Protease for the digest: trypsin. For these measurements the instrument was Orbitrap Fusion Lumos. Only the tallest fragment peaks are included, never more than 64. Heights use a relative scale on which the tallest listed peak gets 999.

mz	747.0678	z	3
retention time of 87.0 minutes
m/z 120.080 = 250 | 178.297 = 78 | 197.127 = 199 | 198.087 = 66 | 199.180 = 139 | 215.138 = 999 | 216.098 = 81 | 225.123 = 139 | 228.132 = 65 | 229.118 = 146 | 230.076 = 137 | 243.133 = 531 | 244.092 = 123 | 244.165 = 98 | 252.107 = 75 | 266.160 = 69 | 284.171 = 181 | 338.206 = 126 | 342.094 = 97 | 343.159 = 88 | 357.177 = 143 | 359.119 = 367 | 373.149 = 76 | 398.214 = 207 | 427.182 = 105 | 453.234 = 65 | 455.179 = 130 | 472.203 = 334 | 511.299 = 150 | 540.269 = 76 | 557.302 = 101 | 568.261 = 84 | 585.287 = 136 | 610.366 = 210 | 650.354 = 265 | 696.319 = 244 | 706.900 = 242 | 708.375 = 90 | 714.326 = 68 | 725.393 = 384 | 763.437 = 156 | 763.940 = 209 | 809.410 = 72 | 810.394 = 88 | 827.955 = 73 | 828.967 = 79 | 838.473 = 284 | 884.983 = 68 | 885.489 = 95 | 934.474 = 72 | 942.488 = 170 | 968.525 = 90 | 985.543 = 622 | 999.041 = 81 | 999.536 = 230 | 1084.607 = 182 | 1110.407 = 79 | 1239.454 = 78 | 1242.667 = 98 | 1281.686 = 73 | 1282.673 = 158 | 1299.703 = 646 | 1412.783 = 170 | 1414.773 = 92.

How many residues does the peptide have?
Number of residues: 20.

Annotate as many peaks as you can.
284.171 -> y2+ +HK | 398.214 -> y3+ +N | 511.299 -> y4+ +L | 610.366 -> y5+ +V | 725.393 -> y6+ +D | 838.473 -> y7+ +L | 985.543 -> y8+ +F | 1084.607 -> y9+ +V | 1299.703 -> y12+ +GGT | 650.354 -> y12++ | 1412.783 -> y13+ +I | 706.900 -> y13++ | 763.437 -> y14++ +L | 827.955 -> y15++ +E | 884.983 -> y16++ +N | 942.488 -> y17++ +D | 999.041 -> y18++ +I | 243.133 -> b2+ +EL | 585.287 -> b5+ +IDN | 714.326 -> b6+ +E | 266.160 -> y2-H2O+ | 968.525 -> y8-NH3+ | 1281.686 -> y12-H2O+ | 1282.673 -> y12-NH3+ | 225.123 -> b2-H2O+ | 338.206 -> b3-H2O+ | 453.234 -> b4-H2O+ | 568.261 -> b5-NH3+ | 696.319 -> b6-H2O+ | 810.394 -> b7-NH3+ | 215.138 -> a2+ | 198.087 -> int GGT-H2O | 216.098 -> int GGT | 228.132 -> int LN | 229.118 -> int ID | 230.076 -> int DN | 244.092 -> int NE | 252.107 -> int NH | 343.159 -> int IDN | 357.177 -> int NEL | 359.119 -> int DNE | 472.203 -> int IDNE | 120.080 -> imm(F) | 763.940 -> y14++ isotope | 885.489 -> y16++ isotope

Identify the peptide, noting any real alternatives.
{"ELIDNELIGGTVFLDVLNHK": "99%"}

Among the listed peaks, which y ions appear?
y2, y3, y4, y5, y6, y7, y8, y9, y12, y13, y14, y15, y16, y17 and y18.

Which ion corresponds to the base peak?
Ion a2+ is the peak at m/z 215.138: the first 2 residues (EL), charge 1+, minus CO.